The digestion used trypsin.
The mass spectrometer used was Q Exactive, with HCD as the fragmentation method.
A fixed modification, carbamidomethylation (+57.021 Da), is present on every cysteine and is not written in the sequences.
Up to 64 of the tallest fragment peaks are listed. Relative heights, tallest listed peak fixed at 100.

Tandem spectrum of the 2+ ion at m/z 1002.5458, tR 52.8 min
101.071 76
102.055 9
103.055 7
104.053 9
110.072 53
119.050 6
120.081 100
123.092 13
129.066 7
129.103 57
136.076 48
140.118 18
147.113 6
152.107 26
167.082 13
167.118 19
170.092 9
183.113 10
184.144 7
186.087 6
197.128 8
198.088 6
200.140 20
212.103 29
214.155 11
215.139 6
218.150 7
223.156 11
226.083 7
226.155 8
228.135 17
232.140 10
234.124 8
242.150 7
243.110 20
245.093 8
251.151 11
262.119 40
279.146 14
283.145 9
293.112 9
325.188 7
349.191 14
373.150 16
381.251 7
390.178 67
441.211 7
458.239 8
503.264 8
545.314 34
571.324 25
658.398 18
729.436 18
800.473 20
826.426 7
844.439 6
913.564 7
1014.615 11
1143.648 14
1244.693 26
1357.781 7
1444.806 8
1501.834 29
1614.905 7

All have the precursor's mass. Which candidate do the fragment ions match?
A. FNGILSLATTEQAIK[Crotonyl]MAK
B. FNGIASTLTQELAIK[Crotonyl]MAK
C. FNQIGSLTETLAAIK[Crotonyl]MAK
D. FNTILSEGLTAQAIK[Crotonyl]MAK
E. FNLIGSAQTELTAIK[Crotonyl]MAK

Candidate C.

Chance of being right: 0.99
Ion assignments:
120.081 → imm(F)
101.071 → imm(Q)
390.178 → b3
129.103 → y1-H2O
262.119 → b2
545.314 → y4
1501.834 → y14
1244.693 → y11
243.110 → internal NQ
800.473 → y7
200.140 → y2-H2O
658.398 → y5
729.436 → y6
373.150 → b3-NH3
1143.648 → y10
349.191 → y3
214.155 → internal QI-CO
1014.615 → y9
104.053 → imm(M)
102.055 → imm(E)
245.093 → b2-NH3
197.128 → internal LT-H2O
503.264 → b4
234.124 → a2
1444.806 → y13
242.150 → internal QI
1357.781 → y12
913.564 → y8
218.150 → y2
1614.905 → y15
381.251 → internal AIK[Crotonyl]
215.139 → internal LT
147.113 → y1